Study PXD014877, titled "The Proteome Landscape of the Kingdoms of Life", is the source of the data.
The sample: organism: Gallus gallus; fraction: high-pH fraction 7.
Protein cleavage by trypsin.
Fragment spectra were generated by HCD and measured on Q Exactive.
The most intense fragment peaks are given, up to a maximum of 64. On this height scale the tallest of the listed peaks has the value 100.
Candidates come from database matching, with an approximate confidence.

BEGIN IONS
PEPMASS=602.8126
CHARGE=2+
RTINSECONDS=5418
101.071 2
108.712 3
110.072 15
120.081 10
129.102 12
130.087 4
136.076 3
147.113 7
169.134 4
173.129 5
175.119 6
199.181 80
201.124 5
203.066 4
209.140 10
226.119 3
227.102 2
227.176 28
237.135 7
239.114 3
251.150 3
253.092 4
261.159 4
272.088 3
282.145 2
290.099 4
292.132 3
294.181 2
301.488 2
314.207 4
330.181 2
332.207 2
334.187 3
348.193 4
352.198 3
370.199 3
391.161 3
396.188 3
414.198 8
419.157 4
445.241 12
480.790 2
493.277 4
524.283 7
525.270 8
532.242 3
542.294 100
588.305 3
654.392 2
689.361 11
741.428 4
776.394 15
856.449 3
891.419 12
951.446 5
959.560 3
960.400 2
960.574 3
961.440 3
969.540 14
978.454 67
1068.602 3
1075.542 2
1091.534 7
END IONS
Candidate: LLSDSFPPSNK (99%)
Mods: none
Molecular formula: C54H85N13O18
Intensity explained: 72%
Bonds covered: 9 of 10
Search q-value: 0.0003
Assignments: 542.294 is y5, 199.181 is a2, 978.454 is y9, 227.176 is b2, 776.394 is y7, 891.419 is y8, 445.241 is y4, 129.102 is y1-H2O, 689.361 is y6, 120.081 is imm. F, 525.270 is y5-NH3, 1091.534 is y10, 524.283 is y5-H2O, 147.113 is y1, 173.129 is int. LS-CO, 201.124 is int. LS, 130.087 is y1-NH3, 314.207 is b3, 290.099 is int. SDS, 261.159 is y2, 203.066 is int. SD, 396.188 is int. PPSN, 272.088 is int. SDS-H2O, 282.145 is int. PPS, 330.181 is y3-H2O